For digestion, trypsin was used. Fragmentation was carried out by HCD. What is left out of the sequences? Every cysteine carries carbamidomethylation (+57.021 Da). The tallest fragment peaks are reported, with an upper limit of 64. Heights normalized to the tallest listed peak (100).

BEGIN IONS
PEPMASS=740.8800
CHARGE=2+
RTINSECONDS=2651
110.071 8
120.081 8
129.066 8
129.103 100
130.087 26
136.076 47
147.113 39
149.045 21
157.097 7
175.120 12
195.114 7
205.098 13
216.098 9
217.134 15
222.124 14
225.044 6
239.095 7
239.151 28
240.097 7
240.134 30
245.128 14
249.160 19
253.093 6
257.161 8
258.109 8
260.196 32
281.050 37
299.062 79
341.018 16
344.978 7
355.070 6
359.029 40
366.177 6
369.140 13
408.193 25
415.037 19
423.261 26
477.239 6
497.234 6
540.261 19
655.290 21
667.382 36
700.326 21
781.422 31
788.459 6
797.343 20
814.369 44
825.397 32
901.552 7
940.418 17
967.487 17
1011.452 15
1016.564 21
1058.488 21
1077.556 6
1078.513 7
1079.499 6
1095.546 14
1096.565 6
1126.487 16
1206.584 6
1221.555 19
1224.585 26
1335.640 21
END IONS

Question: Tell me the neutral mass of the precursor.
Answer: That works out to 1479.745 Da: (m/z − 1.00728) × 2.

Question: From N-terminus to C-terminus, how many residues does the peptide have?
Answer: Length: 12 residues.

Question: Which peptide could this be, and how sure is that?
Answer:
1. KQEQAN(deam)NPFYIK 90%

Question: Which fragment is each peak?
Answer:
129.103 → y1-H2O
136.076 → imm(Y)
814.369 → b7
147.113 → y1
667.382 → y5
260.196 → y2
781.422 → y6
240.134 → b2-NH3
239.151 → b2-H2O
423.261 → y3
1224.585 → y10
130.087 → y1-NH3
408.193 → internal-PFY
700.326 → b6
1058.488 → b9
797.343 → b7-NH3
1221.555 → b10
967.487 → y8
217.134 → internal-PF-CO
1095.546 → y9
245.128 → internal-PF
257.161 → b2
258.109 → internal-QE
120.081 → imm(F)
240.097 → internal-QE-H2O
1078.513 → y9-NH3
497.234 → b4-NH3
1206.584 → y10-H2O

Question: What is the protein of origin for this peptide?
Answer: AP-3 complex subunit delta-1 (AP3D1, O14617), residues 673 to 684.

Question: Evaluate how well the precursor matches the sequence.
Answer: Using the theoretical m/z of 740.8752, one obtains an error of +6.5 ppm.

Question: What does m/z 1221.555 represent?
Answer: The peak at m/z 1221.555 is b10: the first 10 residues (KQEQANNPFY), charge 1+.